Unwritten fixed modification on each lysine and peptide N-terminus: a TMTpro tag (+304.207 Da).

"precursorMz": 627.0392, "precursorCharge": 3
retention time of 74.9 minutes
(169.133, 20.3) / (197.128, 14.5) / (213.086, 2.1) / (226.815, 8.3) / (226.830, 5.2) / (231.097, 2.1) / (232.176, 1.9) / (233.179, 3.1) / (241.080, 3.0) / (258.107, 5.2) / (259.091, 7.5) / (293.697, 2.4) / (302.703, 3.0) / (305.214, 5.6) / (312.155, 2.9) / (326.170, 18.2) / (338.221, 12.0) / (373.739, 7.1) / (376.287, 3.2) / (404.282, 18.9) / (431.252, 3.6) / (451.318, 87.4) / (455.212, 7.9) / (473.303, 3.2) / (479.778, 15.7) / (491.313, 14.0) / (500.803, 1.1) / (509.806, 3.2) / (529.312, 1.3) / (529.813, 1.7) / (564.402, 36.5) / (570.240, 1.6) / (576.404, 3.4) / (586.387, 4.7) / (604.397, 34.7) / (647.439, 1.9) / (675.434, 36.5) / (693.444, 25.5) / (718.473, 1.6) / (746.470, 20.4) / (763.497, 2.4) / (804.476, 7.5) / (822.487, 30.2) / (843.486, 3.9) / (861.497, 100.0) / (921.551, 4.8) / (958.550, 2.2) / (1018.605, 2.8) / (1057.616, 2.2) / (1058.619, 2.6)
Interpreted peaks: 169.133 -> int. PV-CO | 197.128 -> int. PV | 213.086 -> int. DP | 231.097 -> int. EE-CO | 241.080 -> int. EE-H2O | 258.107 -> int. AAD | 259.091 -> int. EE | 305.214 -> tag ion | 312.155 -> int. DPV | 326.170 -> int. PVE | 338.221 -> y3-H2O++ | 376.287 -> a1+ | 404.282 -> b1+ | 451.318 -> y1+ | 455.212 -> int. PVEE | 473.303 -> b2-H2O+ | 491.313 -> b2+ | 500.803 -> y6-H2O++ | 509.806 -> y6++ | 564.402 -> y2+ | 576.404 -> a3+ | 586.387 -> b3-H2O+ | 604.397 -> b3+ | 647.439 -> a4+ | 675.434 -> b4+ | 693.444 -> y3+ | 718.473 -> a5+ | 746.470 -> b5+ | 804.476 -> y4-H2O+ | 822.487 -> y4+ | 843.486 -> b6-H2O+ | 861.497 -> b6+ | 921.551 -> y5+ | 958.550 -> b7+ | 1018.605 -> y6+ | 1057.616 -> b8+ | 1058.619 -> b8+ M+1
Candidate: VSLAADPVEEIK
Match probability: 0.99
PTMs: only the fixed ones
Chemical formula: C72[13C]14H145N15[15N]4O26
Error: -0.1 ppm
Matched intensity: 91%
Bonds covered: 11 of 11
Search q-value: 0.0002
Order not shown by the fragments: none

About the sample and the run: Digest: trypsin. Acquisition instrument: Orbitrap Fusion Lumos.